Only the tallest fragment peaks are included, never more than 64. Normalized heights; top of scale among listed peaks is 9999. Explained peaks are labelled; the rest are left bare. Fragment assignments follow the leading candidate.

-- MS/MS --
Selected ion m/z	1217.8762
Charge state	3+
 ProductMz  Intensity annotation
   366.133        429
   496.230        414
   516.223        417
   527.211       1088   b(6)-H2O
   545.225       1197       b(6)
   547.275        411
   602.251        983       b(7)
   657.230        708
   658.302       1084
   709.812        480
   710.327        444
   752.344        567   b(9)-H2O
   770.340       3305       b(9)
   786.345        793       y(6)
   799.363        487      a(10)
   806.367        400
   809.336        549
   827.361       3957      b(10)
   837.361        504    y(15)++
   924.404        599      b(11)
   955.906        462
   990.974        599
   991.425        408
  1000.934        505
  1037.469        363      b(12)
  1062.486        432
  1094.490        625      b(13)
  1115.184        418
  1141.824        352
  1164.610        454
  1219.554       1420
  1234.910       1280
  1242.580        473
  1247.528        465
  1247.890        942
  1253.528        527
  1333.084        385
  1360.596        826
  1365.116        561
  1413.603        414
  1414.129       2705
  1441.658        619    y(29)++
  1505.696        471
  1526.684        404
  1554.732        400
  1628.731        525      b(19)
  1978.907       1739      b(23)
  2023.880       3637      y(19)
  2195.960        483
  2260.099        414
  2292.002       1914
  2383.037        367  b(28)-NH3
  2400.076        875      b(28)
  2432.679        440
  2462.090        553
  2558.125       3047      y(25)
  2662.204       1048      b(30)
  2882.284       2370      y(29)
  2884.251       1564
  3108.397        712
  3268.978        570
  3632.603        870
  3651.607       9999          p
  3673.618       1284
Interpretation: GSQGSQGPAGPP(ox)GPP(ox)GPP(ox)GPPGVSGGGYDFGFEGDFYR (less likely, 30%) or none of these (more likely than not, 70%)
Observed mass: 3650.607 Da

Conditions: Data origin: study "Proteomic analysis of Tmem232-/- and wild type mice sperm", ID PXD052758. Derived from Mus musculus. Experimental condition: material: sperm from caudal epididymis; time: 8 weeks old; multiplexed genotypes: Tmem232 knockout and wild type. The digestion used trypsin. Instrument of acquisition: timsTOF Pro. Where isotope peaks gave a fragment's charge, it was converted to its singly charged m/z.